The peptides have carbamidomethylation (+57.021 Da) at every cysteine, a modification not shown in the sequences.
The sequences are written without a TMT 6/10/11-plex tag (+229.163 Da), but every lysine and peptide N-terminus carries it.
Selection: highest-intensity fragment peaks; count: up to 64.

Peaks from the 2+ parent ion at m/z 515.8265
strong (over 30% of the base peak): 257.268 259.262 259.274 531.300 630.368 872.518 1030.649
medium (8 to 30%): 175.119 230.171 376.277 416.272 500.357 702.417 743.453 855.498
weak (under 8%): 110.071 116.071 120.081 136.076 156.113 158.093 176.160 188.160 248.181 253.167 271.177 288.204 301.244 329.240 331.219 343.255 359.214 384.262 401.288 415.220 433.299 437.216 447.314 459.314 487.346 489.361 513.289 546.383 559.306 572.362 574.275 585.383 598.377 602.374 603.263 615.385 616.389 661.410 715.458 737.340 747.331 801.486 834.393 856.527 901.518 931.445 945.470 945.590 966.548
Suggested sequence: VSDVILR, probability 0.99
Mods: only the fixed ones | Molecular formula: C43[13C]4H84N11[15N]O13 | Monoisotopic mass: 1029.6385 Da | Error: -0.1 ppm | Share of listed intensity explained: 57% | Cleavages seen: 6 of 6 | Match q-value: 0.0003 | Precursor neutral mass: 1029.638 Da | Order not fixed by the main ion series: none
Annotated peaks:
175.119  y1
288.204  y2
401.288  y3
500.357  y4
615.385  y5
702.417  y6
329.240  b1
416.272  b2
531.300  b3
630.368  b4
743.453  b5
158.093  y1-NH3
271.177  y2-NH3
384.262  y3-NH3
513.289  b3-H2O
301.244  a1
602.374  a4
715.458  a5
1030.649  p
415.220  internal SDVI
230.171  intact tag
Probably co-isolated: VSVTPPYHFDR [z=3] - y3 437.216, y4 574.275, b4 616.389, y5 737.340, y6 834.393, y7 931.445

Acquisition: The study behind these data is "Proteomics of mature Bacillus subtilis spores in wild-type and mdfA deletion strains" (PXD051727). Species sampled: Bacillus subtilis PY79. Proteins were subjected to digestion with trypsin. These spectra were measured on Orbitrap Fusion.